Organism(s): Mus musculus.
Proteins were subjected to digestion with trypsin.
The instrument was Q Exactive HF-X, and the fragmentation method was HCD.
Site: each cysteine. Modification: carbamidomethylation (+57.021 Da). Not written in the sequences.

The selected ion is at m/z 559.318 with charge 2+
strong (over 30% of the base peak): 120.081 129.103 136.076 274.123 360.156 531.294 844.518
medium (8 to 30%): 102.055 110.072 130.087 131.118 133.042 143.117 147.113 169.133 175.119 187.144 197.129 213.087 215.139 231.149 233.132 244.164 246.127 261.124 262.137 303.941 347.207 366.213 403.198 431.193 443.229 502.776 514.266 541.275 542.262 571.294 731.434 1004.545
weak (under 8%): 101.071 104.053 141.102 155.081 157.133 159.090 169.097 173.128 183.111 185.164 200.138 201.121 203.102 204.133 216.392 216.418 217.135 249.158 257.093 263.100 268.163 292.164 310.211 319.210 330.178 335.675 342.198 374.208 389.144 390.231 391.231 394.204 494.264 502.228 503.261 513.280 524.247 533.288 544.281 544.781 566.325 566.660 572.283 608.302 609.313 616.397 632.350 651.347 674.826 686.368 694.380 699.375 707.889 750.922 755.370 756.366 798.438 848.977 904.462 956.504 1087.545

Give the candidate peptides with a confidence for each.
ICLDILKDK
Estimated confidence: near certain, 99%

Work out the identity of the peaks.
y1-H2O (129.103), y7 (844.518), b2 (274.123), y8++ (502.776), y8 (1004.545), y1 (147.113), y6 (731.434), y6++ (366.213), a2 (246.127), y1-NH3 (130.087), y2 (262.137), imm C(cam) (133.042), y5 (616.397), y3 (390.231), b4 (502.228), y8-NH3++ (494.264)